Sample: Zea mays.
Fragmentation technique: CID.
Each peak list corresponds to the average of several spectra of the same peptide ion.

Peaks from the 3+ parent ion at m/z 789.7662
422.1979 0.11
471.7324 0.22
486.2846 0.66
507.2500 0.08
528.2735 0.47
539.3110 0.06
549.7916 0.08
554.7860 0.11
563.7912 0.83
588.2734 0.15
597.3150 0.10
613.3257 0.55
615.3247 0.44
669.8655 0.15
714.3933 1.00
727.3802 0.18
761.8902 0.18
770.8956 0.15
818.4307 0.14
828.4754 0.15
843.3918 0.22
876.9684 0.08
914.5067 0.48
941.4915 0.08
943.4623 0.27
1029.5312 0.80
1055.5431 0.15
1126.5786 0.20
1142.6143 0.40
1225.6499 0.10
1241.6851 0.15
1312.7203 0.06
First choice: LADKC(cam)PSAVLAVLDSIVEPIEK
Confidence: 99%
Mods: carbamidomethylation on C5
Formula: C105H179N25O34S
Bonds covered: 12 of 21
Residues the ladder does not order: L1-C5, P6-A8, P19-K22
Marked peaks: 422.20 -> b8++, 471.73 -> b9++, 486.28 -> y4, 528.27 -> b10++, 539.31 -> PSAVLA internal, 554.79 -> b11-H2O++, 563.79 -> b11++, 588.27 -> b5, 597.32 -> y5-H2O, 613.33 -> b12++, 615.32 -> y5, 669.87 -> b13++, 714.39 -> y6, 727.38 -> b14++, 761.89 -> b15-H2O++, 770.90 -> b15++, 818.43 -> b16-H2O++, 843.39 -> b8, 876.97 -> b17++, 914.51 -> y8, 941.49 -> b18++, 1029.53 -> y9, 1055.54 -> b10, 1126.58 -> b11, 1142.61 -> y10, 1225.65 -> b12, 1241.69 -> y11, 1312.72 -> y12